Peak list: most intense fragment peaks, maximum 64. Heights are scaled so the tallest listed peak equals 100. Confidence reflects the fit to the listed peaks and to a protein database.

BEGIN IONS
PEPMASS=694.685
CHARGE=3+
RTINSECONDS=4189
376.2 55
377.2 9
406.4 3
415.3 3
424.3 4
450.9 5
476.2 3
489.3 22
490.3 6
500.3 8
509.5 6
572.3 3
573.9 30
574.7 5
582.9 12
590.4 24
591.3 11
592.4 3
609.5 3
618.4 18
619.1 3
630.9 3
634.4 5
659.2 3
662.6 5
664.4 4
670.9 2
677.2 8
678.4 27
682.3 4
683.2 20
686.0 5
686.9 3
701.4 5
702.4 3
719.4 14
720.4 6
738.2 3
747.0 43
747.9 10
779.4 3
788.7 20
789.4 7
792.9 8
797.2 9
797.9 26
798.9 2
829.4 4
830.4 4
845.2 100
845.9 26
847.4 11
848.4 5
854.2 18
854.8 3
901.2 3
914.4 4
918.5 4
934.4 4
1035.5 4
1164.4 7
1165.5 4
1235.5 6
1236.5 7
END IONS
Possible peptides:
* (tmt)-QAC(cam)EESTEAQETLK(tmt) (99%)
Modifications: a TMT 6/10/11-plex tag on the N-terminus, carbamidomethylation on C3 and a TMT 6/10/11-plex tag on K14; Chemical formula: C80[13C]8H146N20[15N]2O33S; Cleavages seen: 9 of 13; From protein: Myosin, heavy chain 15 (Myh15, E9Q264); Protein positions: 1477-1490; Measured neutral mass: 2081.033 Da
Peak identities: y1 = 376.2 | y2 = 489.3 | y3 = 590.4 | y4 = 719.4 | y6 = 918.5 | y10 2+ = 683.2 | b6 = 934.4 | b7 = 1035.5 | b8 = 1164.4 | b8 2+ = 582.9 | b9 = 1235.5 | b10 2+ = 682.3 | b11 2+ = 747.0 | b12 2+ = 797.2 | b8-H2O 2+ = 573.9 | b13-H2O 2+ = 845.2 | y9 2+ or b9 2+ = 618.4 | b5 or y5 = 847.4 | b13 2+ or y13-H2O 2+ = 854.2 | y1 isotope = 377.2 | y2 isotope = 490.3 | y3 isotope = 591.3 | y4 isotope = 720.4 | b8 isotope = 1165.5

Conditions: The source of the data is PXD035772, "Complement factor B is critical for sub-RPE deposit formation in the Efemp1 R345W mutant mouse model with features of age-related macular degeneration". Material from Mus musculus was analysed. Digest: trypsin. The instrument was Orbitrap Fusion Lumos, and the fragmentation method was CID. Fragments were measured at unit resolution, so match them within 0.5 m/z.